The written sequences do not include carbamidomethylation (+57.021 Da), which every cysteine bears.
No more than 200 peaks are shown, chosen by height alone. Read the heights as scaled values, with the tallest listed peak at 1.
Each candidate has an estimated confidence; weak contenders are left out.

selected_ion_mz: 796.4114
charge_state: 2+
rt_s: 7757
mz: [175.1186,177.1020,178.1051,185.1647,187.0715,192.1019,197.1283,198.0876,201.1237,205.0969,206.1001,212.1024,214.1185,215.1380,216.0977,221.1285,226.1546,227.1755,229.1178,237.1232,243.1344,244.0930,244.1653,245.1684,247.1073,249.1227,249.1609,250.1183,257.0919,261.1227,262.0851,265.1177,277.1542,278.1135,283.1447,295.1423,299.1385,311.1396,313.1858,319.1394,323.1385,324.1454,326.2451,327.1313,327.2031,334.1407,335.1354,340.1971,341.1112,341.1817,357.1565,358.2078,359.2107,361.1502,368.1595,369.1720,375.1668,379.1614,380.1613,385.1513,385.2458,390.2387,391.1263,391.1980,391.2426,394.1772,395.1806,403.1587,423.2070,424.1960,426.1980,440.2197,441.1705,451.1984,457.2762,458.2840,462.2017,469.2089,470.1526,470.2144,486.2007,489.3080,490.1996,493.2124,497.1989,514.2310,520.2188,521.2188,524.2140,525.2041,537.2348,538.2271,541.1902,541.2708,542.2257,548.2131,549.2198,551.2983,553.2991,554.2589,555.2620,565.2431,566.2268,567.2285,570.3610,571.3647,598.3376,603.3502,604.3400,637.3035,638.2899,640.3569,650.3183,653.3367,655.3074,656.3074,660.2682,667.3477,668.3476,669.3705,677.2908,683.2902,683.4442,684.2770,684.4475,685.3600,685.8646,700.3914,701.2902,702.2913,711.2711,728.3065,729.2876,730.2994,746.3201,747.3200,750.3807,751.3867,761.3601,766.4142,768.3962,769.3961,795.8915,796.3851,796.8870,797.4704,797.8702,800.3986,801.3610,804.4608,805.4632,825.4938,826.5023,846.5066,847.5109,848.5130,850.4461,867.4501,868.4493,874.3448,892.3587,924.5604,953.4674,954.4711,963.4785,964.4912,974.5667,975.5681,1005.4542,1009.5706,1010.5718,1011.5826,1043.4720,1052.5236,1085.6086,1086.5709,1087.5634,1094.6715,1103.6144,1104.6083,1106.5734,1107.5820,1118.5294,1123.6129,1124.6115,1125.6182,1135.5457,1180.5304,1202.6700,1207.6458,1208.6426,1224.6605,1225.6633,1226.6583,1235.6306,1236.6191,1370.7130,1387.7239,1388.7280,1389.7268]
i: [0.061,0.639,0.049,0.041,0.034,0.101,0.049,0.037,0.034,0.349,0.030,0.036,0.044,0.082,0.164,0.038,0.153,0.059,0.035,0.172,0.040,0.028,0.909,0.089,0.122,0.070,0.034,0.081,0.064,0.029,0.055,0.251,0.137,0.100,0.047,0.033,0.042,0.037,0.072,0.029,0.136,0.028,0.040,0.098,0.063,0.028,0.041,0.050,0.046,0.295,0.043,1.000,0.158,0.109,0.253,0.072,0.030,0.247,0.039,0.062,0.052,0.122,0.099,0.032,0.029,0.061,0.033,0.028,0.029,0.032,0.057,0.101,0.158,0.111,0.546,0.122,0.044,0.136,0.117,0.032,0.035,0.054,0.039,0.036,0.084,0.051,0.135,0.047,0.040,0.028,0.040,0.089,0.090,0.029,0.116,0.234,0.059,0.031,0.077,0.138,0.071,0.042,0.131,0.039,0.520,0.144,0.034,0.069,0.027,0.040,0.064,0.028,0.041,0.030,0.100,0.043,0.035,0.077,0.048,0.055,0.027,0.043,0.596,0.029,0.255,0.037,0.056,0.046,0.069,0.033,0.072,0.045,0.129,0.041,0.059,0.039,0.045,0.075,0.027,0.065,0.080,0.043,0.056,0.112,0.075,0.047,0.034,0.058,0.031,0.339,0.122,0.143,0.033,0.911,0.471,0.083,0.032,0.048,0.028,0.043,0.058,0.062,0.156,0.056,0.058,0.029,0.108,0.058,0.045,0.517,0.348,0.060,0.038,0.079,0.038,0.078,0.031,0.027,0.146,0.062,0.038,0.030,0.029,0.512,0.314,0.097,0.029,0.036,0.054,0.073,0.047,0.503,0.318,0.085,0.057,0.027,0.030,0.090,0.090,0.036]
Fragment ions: 177.1020: a2, 178.1051: a2+i, 198.0876: int(TN-18), 205.0969: b2, 206.1001: b2+i, 212.1024: int(NP), 214.1185: int(VN), 216.0977: int(TN), 226.1546: y2-18, 227.1755: int(LI), 237.1232: int(YT-28), 244.1653: y2, 245.1684: y2+i, 247.1073: int(YT-18), 249.1609: int(YL-28), 250.1183: int(NY-28), 265.1177: int(YT), 277.1542: int(YL), 278.1135: int(NY), 283.1447: int(FY-28), 299.1385: int(YY-28), 311.1396: int(FY), 326.2451: int(LIV), 327.1313: int(YY), 327.2031: int(IVN), 340.1971: y3-18, 341.1817: y3-17, 358.2078: y3, 359.2107: y3+i, 361.1502: int(YTN-18), 368.1595: b3, 379.1614: int(YTN), 380.1613: int(YTN)+i, 390.2387: int(YLI), 391.2426: int(YLI)+i, 440.2197: int(YYL), 451.1984: b4-18, 457.2762: y4, 458.2840: y4+i, 469.2089: b4, 470.2144: b4+i, 489.3080: int(YLIV), 542.2257: int(YTNY), 553.2991: int(YYLI), 554.2589: int(NYYL), 555.2620: int(NYYL)+i, 565.2431: b5-18, 566.2268: b5-17, 567.2285: b5-17+i, 570.3610: y5, 571.3647: y5+i, 683.4442: y6, 684.4475: y6+i, 685.3600: y11-18^2, 685.8646: y11-18^2+i, 728.3065: b6-18, 729.2876: b6-17, 746.3201: b6, 747.3200: b6+i, 846.5066: y7, 847.5109: y7+i, 848.5130: y7+2i, 1009.5706: y8, 1010.5718: y8+i, 1011.5826: y8+2i, 1123.6129: y9, 1124.6115: y9+i, 1125.6182: y9+2i, 1135.5457: b9, 1224.6605: y10, 1225.6633: y10+i, 1226.6583: y10+2i, 1387.7239: y11, 1388.7280: y11+i, 1389.7268: y11+2i
Possible identities:
  GFYTNYYLIVNPK 99%
Calculated monoisotopic mass: 1590.8082 Da
Mass error: +0.0 ppm
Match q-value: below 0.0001
Protein's organism: Aquifex aeolicus
Order not fixed by the main ion series: G1-F2, P12-K13

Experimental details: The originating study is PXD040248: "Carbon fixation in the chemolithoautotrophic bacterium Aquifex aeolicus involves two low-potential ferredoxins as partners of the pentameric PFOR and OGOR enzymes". Sampled organism(s): Aquifex aeolicus. Protein digestion was performed with trypsin. Fragmentation was carried out by HCD, with Q Exactive as the instrument.